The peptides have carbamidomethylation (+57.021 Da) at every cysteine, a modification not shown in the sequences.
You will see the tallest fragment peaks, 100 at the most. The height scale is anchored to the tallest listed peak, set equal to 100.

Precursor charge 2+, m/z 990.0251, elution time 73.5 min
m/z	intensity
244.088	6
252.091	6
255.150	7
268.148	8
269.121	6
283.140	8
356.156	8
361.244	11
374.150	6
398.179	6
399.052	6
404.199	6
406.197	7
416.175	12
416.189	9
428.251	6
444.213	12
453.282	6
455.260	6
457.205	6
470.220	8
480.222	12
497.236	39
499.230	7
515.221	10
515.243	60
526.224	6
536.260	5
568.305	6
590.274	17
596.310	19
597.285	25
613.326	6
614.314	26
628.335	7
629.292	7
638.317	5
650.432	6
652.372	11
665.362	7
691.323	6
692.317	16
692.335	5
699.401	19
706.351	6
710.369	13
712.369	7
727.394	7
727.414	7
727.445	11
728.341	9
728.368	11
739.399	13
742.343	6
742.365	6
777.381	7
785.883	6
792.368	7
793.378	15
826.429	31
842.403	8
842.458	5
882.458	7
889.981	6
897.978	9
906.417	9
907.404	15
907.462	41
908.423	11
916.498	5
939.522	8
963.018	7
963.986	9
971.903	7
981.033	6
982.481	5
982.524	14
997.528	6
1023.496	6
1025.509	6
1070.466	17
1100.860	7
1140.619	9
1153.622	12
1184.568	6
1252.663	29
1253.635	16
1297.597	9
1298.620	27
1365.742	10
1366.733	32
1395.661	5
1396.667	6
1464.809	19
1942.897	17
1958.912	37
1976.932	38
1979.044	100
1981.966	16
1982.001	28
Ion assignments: 361.244 y3 | 652.372 y6 | 739.399 y7 | 826.429 y8 | 939.522 y9 | 1252.663 y12 | 1365.742 y13 | 1464.809 y14 | 416.175 b4 | 515.243 b5 | 614.314 b6 | 727.394 b7 | 1153.622 b11 | 497.236 b5-H2O | 596.310 b6-H2O | 597.285 b6-NH3 | 710.369 b7-NH3 | 1023.496 b10-NH3 | 699.401 a7 | 981.033 precursor-H2O²⁺ | 1979.044 precursor | 455.260 internal-VINQ
Peptide candidates:
1. ANETVVINQALSSGSFTLK (99%)
Modified residues: none
Formula: C86H143N23O30
Precursor error: -0.7 ppm
Share of listed intensity explained: 38%
From protein: Outer membrane receptor proteins, mostly Fe transport (SAMN05444388_11167, A0A1M5TDB9)
Location: 91-109
Protein's organism: Flavobacterium johnsoniae
Precursor neutral mass: 1978.036 Da
Probably co-isolated: FFNATVNLYNTTWNDR [z=2] - 480.222 b4 | 792.368 y6 | 907.462 b8 | 1184.568 b10 | 1395.661 y11

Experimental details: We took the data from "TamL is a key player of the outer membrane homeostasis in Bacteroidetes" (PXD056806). The sample derives from Flavobacterium johnsoniae. Recorded for this sample: medium: CYE medium. Proteins were proteolysed with trypsin. Instrument | timsTOF Pro.